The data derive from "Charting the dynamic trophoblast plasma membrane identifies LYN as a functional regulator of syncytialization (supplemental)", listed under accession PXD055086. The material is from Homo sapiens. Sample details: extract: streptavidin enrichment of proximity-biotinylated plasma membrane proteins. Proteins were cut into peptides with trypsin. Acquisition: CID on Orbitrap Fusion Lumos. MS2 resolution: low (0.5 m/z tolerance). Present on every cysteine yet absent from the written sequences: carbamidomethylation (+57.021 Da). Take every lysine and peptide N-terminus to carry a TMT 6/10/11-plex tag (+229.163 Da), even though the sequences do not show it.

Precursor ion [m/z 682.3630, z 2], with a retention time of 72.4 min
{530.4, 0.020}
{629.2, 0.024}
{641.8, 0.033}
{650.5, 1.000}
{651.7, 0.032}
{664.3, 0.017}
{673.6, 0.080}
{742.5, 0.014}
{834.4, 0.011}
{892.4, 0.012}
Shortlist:
1. GNEVISVM[Oxidation]NR - 0.90
Calculated monoisotopic mass: 1362.7128 Da
Observed mass: 1362.711 Da
Order taken from the database: G1-E3, S6-R10
Fragment assignments:
530.4: b3+
629.2: b4+
673.6: parent-H2O++
742.5: b5+